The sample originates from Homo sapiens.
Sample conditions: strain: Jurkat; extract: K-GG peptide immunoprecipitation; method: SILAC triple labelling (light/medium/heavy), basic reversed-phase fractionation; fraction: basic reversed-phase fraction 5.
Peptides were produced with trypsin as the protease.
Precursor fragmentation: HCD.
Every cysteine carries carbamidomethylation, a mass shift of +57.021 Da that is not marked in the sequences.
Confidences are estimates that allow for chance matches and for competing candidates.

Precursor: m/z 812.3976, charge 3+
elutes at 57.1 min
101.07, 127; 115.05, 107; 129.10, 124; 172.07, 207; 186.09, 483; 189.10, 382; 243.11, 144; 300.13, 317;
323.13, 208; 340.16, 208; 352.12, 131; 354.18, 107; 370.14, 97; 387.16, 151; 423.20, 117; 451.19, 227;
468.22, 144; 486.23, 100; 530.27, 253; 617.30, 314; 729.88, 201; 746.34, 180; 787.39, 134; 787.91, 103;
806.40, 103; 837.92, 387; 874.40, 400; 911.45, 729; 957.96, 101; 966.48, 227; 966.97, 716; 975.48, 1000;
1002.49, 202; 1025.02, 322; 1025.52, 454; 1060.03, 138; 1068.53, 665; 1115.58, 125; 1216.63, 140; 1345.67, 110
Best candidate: GGGQSVQFTDIETLKQESPNGSR [0.99]
PTMs: none; Chemical formula: C101H163N31O39; Calculated monoisotopic mass: 2434.1724 Da; Error: -0.6 ppm; Matched intensity: 84%; Bonds covered: 17 of 22; Species: Homo sapiens; Measured neutral mass: 2434.171 Da
Labelled peaks:
101.07, 127 (immonium Q); 115.05, 107 (b2); 129.10, 124 (?); 172.07, 207 (b3); 186.09, 483 (int. GQ); 189.10, 382 (?); 243.11, 144 (int. GGQ); 300.13, 317 (b4);
323.13, 208 (?); 340.16, 208 (?); 352.12, 131 (?); 354.18, 107 (?); 370.14, 97 (b5-NH3); 387.16, 151 (b5); 423.20, 117 (?); 451.19, 227 (?);
468.22, 144 (b6-H2O); 486.23, 100 (b6); 530.27, 253 (y5); 617.30, 314 (y6); 729.88, 201 (y13 2+); 746.34, 180 (y7); 787.39, 134 (y14 2+); 787.91, 103 (?);
806.40, 103 (precursor-H2O 3+); 837.92, 387 (y15 2+); 874.40, 400 (y8); 911.45, 729 (y16 2+); 957.96, 101 (?); 966.48, 227 (y17-H2O 2+); 966.97, 716 (y17-NH3 2+); 975.48, 1000 (y17 2+);
1002.49, 202 (y9); 1025.02, 322 (y18 2+); 1025.52, 454 (y18 2+ iso1); 1060.03, 138 (y19-NH3 2+); 1068.53, 665 (y19 2+); 1115.58, 125 (y10); 1216.63, 140 (y11); 1345.67, 110 (y12)